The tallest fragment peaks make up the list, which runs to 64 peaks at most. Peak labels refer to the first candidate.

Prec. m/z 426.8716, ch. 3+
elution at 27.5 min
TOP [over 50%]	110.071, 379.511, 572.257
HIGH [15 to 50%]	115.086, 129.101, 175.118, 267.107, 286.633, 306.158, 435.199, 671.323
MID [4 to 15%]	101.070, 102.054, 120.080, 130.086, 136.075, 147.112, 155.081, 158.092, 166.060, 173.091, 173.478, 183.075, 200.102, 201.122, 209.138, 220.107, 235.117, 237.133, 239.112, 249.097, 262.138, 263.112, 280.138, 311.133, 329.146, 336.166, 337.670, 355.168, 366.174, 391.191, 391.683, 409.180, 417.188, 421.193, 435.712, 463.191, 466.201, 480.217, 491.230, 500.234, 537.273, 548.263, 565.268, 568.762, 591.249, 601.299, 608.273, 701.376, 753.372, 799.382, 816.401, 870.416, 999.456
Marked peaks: 129.101: y1-H2O, 147.112: y1, 130.086: y1-NH3, 500.234: b9-H2O²⁺, 102.054: Imm-E, 280.138: b5²⁺, 999.456: b9-H2O, 355.168: b3-H2O, 421.193: prec-NH3³⁺, 262.138: y2
Plausible peptides:
  KDEVSTEDLDK, probability 0.85
Modified residues: none
Molecular formula: C52H87N13O24
Error: -4.5 ppm
Cleavages seen: 3 of 10
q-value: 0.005
Measured neutral mass: 1277.593 Da
Residues the ladder does not order: K1-S5, T6-L9

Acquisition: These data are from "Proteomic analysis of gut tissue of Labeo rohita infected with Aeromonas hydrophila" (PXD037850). The sample analysed here came from Labeo rohita. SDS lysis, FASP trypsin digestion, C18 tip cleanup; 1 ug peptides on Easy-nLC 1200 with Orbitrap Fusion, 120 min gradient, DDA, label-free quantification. Recorded for this sample: material: intestine tissue; treatment: vehicle (PBS injection); time: 48 hours post infection. Proteolytic enzyme: trypsin. These are HCD spectra acquired on Orbitrap Fusion.